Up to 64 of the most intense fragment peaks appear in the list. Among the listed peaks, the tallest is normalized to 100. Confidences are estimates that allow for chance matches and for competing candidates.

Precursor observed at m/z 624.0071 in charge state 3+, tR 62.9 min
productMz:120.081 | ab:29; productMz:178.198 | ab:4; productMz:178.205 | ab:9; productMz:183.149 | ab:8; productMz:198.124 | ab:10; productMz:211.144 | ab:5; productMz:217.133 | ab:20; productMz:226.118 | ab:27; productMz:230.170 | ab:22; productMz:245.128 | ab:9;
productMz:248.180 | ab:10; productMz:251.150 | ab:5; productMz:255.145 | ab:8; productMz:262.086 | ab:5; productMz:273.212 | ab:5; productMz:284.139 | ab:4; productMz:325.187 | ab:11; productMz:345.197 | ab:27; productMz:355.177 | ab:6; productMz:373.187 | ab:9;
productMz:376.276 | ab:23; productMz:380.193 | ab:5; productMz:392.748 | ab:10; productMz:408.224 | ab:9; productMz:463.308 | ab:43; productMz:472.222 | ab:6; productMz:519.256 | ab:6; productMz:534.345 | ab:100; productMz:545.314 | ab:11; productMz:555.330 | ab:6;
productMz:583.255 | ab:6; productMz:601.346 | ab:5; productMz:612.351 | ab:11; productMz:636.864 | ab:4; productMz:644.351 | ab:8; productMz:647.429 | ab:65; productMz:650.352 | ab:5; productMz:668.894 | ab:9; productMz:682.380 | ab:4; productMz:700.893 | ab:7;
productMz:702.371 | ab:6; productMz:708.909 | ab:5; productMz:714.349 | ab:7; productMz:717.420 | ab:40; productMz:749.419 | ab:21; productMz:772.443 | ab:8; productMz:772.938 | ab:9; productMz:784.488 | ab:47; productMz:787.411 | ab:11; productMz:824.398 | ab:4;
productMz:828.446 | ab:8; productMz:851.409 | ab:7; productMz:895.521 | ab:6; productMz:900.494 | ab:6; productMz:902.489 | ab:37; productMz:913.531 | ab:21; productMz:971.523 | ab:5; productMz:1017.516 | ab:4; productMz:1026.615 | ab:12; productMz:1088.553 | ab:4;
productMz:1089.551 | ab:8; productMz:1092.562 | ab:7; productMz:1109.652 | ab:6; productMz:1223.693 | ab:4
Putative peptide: FPQPLNM(ox)LEHLASK(tmt) (0.99)
Modifications: oxidation on M7 and a TMT 6/10/11-plex tag on K14 | Calculated mass: 1869.0021 Da | Precursor mass error: -1.4 ppm | Matched intensity: 71% | Backbone bonds with an ion: 11 of 13 | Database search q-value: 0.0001 | Protein: Neutral alpha-glucosidase AB (Ganab, Q8BHN3) | Position in protein: 446-459 | Organism: Mus musculus | Precursor neutral mass: 1868.999 Da
Marked peaks:
- y1, 376.276
- y2, 463.308
- y3, 534.345
- y4, 647.429
- y5, 784.488
- y5 2+, 392.748
- y6, 913.531
- y7, 1026.615
- y9 2+, 644.351
- y10 2+, 700.893
- y11 2+, 749.419
- b2, 245.128
- b3, 373.187
- y6-H2O, 895.521
- y8-CH4SO, 1109.652
- y9-CH4SO, 1223.693
- y9-CH4SO 2+, 612.351
- y10-CH4SO 2+, 668.894
- y11-CH4SO 2+, 717.420
- b3-H2O, 355.177
- a2, 217.133
- internal PL-CO, 183.149
- internal PQ-CO, 198.124
- internal PL, 211.144
- internal PQ, 226.118
- internal HL, 251.150
- internal NM(ox), 262.086
- internal PLN, 325.187
- internal LEH, 380.193
- internal PLNM(ox), 472.222
- internal PLNM(ox)LE, 714.349
- immonium F, 120.081
- cleaved tag, 230.170

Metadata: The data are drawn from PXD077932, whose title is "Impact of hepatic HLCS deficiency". Source species: Mus musculus. The enzyme used for digestion was trypsin. The instrument in this experiment was Orbitrap Fusion Lumos; ions were fragmented by HCD.